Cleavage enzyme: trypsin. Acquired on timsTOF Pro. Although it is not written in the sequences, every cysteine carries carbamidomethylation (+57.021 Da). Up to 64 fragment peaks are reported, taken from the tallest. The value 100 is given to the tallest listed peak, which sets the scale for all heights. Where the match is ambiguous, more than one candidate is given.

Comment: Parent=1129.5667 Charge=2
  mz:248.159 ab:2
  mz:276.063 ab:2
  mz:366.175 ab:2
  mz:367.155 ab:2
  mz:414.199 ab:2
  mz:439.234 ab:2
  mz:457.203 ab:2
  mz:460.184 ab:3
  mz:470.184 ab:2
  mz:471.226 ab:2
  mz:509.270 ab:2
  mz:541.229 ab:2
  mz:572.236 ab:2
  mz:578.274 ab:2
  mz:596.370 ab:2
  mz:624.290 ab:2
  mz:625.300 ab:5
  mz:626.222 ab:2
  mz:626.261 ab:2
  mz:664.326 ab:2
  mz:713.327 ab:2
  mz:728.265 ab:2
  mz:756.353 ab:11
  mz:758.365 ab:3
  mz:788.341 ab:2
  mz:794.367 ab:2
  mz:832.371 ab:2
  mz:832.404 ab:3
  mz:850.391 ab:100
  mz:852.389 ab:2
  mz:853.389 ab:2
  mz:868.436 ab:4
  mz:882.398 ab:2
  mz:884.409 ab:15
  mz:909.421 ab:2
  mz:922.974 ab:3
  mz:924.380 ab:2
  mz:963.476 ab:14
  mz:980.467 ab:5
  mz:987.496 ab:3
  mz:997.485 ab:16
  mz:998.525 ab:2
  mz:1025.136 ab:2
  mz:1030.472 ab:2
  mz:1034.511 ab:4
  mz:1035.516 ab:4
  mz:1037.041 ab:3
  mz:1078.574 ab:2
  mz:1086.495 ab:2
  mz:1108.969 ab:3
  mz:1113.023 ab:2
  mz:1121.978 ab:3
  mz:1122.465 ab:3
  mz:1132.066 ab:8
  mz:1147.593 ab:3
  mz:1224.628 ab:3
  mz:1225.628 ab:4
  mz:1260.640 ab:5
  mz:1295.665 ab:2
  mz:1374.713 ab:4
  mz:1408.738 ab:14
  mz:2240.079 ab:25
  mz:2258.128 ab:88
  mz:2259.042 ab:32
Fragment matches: y5 509.270, y6 624.290, y8 850.391, y9 963.476, y10 1034.511, y11 1147.593, y13 1374.713, y18^2 922.974, b4 414.199, b5 471.226, b8 756.353, b9 884.409, b10 997.485, b12 1224.628, b13 1295.665, b14 1408.738, y8-H2O 832.371, b10-NH3 980.467, p 2258.128, internal-PEDAG 470.184, y10 iso1 1035.516, b12 iso1 1225.628
Best hit: ADVQGGDLQINLAIPEDAGAYK [firm]
Modified residues: none
Elemental formula: C98H156N26O35
Monoisotopic mass: 2257.1226 Da
Precursor error: -1.7 ppm
Bonds covered: 11 of 21
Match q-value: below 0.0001
Protein match: Heparan sulfate proteoglycan 2 (HSPG2, A0A674AHU1)
Position in protein: 2374-2395
Neutral mass: 2257.119 Da
Order taken from the database: A1-Q4, G6-L8, P15-E16, A18-K22